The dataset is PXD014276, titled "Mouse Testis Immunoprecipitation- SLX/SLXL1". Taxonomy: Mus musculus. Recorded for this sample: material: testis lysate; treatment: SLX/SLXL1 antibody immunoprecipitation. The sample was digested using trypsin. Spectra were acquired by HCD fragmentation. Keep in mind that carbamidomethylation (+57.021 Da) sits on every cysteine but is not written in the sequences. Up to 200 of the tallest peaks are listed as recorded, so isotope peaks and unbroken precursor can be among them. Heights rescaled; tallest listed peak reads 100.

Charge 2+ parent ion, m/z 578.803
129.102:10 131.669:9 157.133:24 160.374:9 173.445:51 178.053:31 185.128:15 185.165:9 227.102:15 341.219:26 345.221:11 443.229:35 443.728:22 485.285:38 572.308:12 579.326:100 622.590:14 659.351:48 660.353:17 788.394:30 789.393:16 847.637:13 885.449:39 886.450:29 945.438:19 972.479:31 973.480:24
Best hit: AISPESSPGVGR (confidence 99%)
Modifications: none; Cleavages seen: 6 of 11; Species: Mus musculus; Specificity: one end was not made by the enzyme; Stretches of unproven order: A1-I2, P8-R12
Explained peaks: 485.285 [y5], 572.308 [y6], 659.351 [y7], 788.394 [y8], 885.449 [y9], 443.229 [y9++], 972.479 [y10], 185.128 [b2], 157.133 [a2], 227.102 [int PE], 443.728 [y9++ iso1], 660.353 [y7 iso1], 789.393 [y8 iso1], 886.450 [y9 iso1], 973.480 [y10 iso1]